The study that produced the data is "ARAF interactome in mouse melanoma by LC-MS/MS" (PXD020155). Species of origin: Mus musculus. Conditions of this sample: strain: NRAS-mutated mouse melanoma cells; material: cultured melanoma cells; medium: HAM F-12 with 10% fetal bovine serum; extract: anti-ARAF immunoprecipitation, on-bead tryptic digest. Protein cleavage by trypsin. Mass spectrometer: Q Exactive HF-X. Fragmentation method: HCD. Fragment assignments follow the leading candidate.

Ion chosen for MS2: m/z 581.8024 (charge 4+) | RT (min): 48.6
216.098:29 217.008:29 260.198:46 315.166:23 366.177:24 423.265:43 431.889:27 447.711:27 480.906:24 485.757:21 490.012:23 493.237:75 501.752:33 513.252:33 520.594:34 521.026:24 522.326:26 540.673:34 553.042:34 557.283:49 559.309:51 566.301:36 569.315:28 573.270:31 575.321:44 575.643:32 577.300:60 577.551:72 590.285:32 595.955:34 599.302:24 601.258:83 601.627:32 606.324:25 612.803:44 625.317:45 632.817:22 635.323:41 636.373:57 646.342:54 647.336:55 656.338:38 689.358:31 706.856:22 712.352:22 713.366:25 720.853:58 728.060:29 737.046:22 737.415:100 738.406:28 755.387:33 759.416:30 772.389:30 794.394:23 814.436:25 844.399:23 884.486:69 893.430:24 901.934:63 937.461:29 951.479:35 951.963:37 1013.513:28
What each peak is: {"internal TN": 216.098, "y2": 260.198, "internal TNV": 315.166, "y3": 423.265, "b12^3+": 480.906, "b8^2+": 493.237, "y4": 522.326, "y18^4+": 553.042, "b9^2+": 557.283, "y14^3+": 575.321, "prec-H2O^4+": 577.300, "prec-NH3^4+": 577.551, "b5": 601.258, "b15^3+": 601.627, "y10^2+": 606.324, "y5": 636.373, "b11-H2O^2+": 647.336, "b11^2+": 656.338, "b12-NH3^2+": 712.352, "b12^2+": 720.853, "y18^3+": 737.046, "y6": 737.415, "b13^2+": 794.394, "y7": 884.486, "b15-NH3^2+": 893.430, "b15^2+": 901.934, "b16^2+": 951.479, "y8": 1013.513}
Peptide: DREAELRDKPTEFTNVYIK
Reliability: 99%
PTMs: none
Chemical formula: C102H162N28O34
Calculated monoisotopic mass: 2323.1808 Da
Intensity explained: 53%
Protein match: Polyadenylate-binding protein 5 (Pabpc4l, G5E8X2)
Location: 177-195
Organism: Mus musculus